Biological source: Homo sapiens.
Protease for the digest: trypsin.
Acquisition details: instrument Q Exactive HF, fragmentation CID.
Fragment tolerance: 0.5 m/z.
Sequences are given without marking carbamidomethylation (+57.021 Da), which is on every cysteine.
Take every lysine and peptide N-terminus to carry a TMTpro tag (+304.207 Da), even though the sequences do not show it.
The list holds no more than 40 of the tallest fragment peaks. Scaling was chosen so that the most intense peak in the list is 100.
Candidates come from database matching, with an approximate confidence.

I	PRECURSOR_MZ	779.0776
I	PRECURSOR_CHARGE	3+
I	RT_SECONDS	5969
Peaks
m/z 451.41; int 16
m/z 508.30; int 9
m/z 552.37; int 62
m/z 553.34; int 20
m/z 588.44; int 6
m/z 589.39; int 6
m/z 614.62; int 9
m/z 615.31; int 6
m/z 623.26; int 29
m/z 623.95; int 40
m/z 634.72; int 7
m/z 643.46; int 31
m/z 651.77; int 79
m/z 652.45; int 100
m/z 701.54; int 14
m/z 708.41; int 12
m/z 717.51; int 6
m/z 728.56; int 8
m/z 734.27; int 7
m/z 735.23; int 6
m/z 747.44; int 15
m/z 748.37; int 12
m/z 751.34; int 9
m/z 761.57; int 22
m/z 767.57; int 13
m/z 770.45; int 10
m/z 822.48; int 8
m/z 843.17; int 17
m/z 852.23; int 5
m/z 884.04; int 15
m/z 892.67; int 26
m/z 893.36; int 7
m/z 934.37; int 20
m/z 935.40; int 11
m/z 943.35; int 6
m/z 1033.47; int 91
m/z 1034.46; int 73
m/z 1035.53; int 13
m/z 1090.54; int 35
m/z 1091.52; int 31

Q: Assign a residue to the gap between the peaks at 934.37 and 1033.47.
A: Delta = 99.10; match: valine (V) (residue mass 99.07).

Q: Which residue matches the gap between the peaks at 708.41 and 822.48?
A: With a residue mass of 114.04, asparagine (N) matches the gap of 114.07.

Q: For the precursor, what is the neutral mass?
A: It comes to 2334.211 Da, via (m/z − 1.00728) × 3.

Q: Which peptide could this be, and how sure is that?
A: DVNDWVGPPNDNGVTK (secure)

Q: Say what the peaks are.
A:
451.41	y1
552.37	y2
553.34	y2 isotope
615.31	b3-H2O
623.26	y9^2
651.77	y10^2
701.54	y11^2
708.41	y4
822.48	y5
843.17	b13^2 or y13-H2O^2
852.23	y13^2
892.67	b14^2
934.37	b5
935.40	b5 isotope
1033.47	b6
1034.46	b6 isotope
1090.54	b7

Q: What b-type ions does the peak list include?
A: b5, b6, b7 and b14.

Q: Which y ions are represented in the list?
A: y1, y2, y4, y5, y9, y10, y11 and y13.

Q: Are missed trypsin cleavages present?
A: The peptide contains none.